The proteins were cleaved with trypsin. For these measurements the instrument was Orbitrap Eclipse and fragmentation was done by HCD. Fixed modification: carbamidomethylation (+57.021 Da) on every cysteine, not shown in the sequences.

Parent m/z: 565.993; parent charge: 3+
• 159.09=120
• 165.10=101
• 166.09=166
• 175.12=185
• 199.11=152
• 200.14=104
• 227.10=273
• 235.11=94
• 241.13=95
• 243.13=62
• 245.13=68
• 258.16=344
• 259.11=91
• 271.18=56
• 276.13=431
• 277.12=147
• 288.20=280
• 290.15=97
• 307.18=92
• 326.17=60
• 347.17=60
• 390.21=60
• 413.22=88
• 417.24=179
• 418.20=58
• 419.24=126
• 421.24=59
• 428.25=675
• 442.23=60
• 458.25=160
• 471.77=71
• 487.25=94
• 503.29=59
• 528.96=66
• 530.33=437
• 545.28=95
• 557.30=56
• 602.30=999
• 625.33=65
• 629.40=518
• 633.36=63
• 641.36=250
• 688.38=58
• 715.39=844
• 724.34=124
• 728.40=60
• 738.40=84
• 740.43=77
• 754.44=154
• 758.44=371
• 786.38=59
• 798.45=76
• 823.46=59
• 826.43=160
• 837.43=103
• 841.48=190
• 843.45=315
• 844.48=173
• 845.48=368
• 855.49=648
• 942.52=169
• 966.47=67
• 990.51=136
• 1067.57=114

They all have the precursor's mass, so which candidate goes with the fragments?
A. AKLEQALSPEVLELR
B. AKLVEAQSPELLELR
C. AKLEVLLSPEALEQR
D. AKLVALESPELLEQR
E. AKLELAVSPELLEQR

Option A.

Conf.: very high, 99%
Annotation: 428.25: y(7)++, 855.49: y(7), 629.40: y(5), 530.33: y(4), 758.44: y(6), 288.20: y(2), 227.10: internal PE, 641.36: b(6), 841.48: b(8), 175.12: y(1), 417.24: y(3), 942.52: y(8), 754.44: b(7), 199.11: internal PE-CO, 419.24: y(7)-H2O++, 1067.57: b(10), 200.14: b(2), 740.43: y(6)-H2O, 471.77: y(8)++, 243.13: internal LE, 442.23: internal LEQA, 326.17: internal PEV, 823.46: b(8)-H2O, 421.24: b(8)++, 271.18: y(2)-NH3
Probably co-isolated: AAFQLGSPWR (2+, m/z 566.80): 290.15: b(3), 458.25: y(3), 545.28: y(4), 602.30: y(5), 715.39: y(6), 843.45: y(7), 990.51: y(8)